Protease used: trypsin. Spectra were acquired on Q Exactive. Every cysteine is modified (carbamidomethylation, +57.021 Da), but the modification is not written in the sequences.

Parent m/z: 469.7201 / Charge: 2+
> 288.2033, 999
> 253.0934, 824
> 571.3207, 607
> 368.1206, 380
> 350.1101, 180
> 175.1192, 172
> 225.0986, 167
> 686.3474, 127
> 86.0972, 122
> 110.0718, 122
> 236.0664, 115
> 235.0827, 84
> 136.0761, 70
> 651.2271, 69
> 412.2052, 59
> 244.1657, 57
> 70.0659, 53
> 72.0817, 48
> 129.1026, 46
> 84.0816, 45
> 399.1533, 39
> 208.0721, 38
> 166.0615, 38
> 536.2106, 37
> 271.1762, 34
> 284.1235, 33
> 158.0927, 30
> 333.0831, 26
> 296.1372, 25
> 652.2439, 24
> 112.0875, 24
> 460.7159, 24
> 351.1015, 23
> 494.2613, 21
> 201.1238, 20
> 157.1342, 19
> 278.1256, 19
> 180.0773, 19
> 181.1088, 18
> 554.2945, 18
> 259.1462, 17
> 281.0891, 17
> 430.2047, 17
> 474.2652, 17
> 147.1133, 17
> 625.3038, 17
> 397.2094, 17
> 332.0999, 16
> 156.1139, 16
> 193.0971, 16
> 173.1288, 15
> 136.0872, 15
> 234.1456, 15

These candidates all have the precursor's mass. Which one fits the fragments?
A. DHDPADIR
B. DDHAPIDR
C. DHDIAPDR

A fits best. Matching b and y ions: 9 for A, 5 for B and 6 for C.

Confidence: very high
Peak labels: {"y2": 288.2033, "b2": 253.0934, "y5": 571.3207, "b3": 368.1206, "b3-H2O": 350.1101, "y1": 175.1192, "a2": 225.0986, "y6": 686.3474, "immonium L/I": 86.0972, "immonium H": 110.0718, "b2-H2O": 235.0827, "y7++": 412.2052, "immonium P": 70.0659, "int DPAD": 399.1533, "b5": 536.2106, "y2-NH3": 271.1762, "int DPA": 284.1235, "y1-NH3": 158.0927, "immonium R-NH3": 112.0875, "parent-H2O++": 460.7159, "y5-NH3": 554.2945, "y4": 474.2652, "int PADI": 397.2094}